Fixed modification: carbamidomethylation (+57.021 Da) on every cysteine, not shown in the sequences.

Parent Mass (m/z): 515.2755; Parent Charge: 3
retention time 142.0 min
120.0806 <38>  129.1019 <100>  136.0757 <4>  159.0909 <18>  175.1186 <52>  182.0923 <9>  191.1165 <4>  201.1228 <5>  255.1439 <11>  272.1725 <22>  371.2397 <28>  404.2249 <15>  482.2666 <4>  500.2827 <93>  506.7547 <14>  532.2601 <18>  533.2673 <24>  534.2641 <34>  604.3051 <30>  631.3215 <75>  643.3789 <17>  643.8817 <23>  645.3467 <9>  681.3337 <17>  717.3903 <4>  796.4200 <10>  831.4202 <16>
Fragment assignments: y1 at 175.1186 | y2 at 272.1725 | y3 at 371.2397 | y4 at 500.2827 | y5 at 631.3215 | y2-NH3 at 255.1439 | b4-H2O at 482.2666 | b7-H2O at 796.4200 | internal-LS at 201.1228
Suggested sequence: EELKLSNVMEVPR
Est. probability: 99%
Modified residues: none; Monoisotopic mass: 1542.8076 Da; Explained intensity: 43%; Backbone bonds with an ion: 5 of 12; Taxon: Pseudomonas putida; Precursor neutral mass: 1542.805 Da; Residues whose order the peaks leave open: E1-V8

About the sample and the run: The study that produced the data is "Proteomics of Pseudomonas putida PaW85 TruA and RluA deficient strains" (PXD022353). Source species: Pseudomonas putida KT2440. Recorded for this sample: strain: PaW85 (KT2440 isogenic); material: whole cells; genotype: wild type; medium: M9 glucose + casamino acids; time: mid-log phase. The digesting enzyme was trypsin. Measured on LTQ Orbitrap XL.